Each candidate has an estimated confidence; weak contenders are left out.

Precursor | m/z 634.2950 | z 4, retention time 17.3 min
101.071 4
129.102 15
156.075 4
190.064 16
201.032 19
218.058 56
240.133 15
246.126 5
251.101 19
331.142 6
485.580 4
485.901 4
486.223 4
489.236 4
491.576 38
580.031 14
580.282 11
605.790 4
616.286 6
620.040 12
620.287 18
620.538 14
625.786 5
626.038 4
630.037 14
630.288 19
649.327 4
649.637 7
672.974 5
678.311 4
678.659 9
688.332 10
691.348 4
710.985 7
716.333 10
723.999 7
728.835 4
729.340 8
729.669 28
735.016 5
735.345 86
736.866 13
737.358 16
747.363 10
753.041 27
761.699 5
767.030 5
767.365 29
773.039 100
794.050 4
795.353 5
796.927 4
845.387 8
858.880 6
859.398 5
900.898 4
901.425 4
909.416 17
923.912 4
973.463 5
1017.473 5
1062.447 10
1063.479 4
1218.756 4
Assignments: 489.24 (y4), 688.33 (y6), 736.87 (y12^2+), 491.58 (y12^3+), 909.42 (y15^2+), 973.46 (y16^2+), 716.33 (y18^3+), 735.35 (y19^3+), 773.04 (y20^3+), 580.03 (y20^4+), 620.04 (y21^4+), 218.06 (b2), 331.14 (b3), 1062.45 (b10), 795.35 (b14^2+), 923.91 (b16^2+), 616.29 (b16^3+), 900.90 (y15-17^2+), 190.06 (a2), 630.04 (precursor-17^4+), 845.39 (precursor^3+), 101.07 (immonium Q), 580.28 (y20^4+ iso1), 620.29 (y21^4+ iso1), 620.54 (y21^4+ iso2), 630.29 (precursor-17^4+ iso1)
Rank 1: GC[+57.0215]LGNSKTEDQRNEEKAQREAN (90%)
Modified residues: carbamidomethylation on C2; Elemental formula: C98H164N36O41S; Precursor error: -2.6 ppm; Matched intensity: 61%; Protein match: Guanine nucleotide-binding protein G(s) subunit alpha isoforms short (GNAS, P63092); Protein positions: 2-23; Organism: Homo sapiens; Neutral mass: 2533.151 Da; Stretches of unproven order: N5-S6, T8-D10, Q11-E14, E15-K16, A17-Q18, R19-N22

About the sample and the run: Species of origin: Homo sapiens. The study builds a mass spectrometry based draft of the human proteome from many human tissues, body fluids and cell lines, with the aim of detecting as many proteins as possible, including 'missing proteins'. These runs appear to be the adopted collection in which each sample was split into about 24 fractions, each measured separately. Fragmentation | HCD.